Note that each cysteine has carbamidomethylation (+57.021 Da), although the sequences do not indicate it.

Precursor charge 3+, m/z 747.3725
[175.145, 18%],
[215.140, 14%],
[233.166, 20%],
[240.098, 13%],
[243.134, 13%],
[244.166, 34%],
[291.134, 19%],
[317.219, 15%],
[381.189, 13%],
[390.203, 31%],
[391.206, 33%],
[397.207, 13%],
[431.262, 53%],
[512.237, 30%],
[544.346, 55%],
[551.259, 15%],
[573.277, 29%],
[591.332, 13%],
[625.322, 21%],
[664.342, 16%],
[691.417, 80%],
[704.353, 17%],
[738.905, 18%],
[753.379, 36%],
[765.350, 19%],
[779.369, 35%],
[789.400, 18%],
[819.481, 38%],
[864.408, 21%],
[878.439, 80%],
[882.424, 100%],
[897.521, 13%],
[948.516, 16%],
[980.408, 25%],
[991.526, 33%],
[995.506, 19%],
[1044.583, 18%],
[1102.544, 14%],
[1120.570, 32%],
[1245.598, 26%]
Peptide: SKELTTEIDNNIEQIS(fo)SYK
Estimated confidence: long shot, 35%
Precursor neutral mass: 2239.096 Da
Assigned peaks: 397.21 y3 | 512.24 y4 | 625.32 y5 | 753.38 y6 | 789.40 b7 | 864.41 y7-18 | 882.42 y7 | 995.51 y8 | 1245.60 b11

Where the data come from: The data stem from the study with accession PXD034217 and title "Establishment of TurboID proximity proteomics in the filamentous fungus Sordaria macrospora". The biological source of the sample is Sordaria macrospora. Conditions of this sample: material: mycelium; medium: Sordaria Westergaard's medium with 50 nM biotin and 40 mg/L arginine; time: 4 days growth; treatment: biotin boost 10 µM, 30 min; extract: biotin affinity purification (Strep-Tactin). The digestion used trypsin. The measurements were made on Q Exactive HF. These are deconvoluted peaks, so an ion of higher charge, the precursor included, can appear at its 1+ m/z.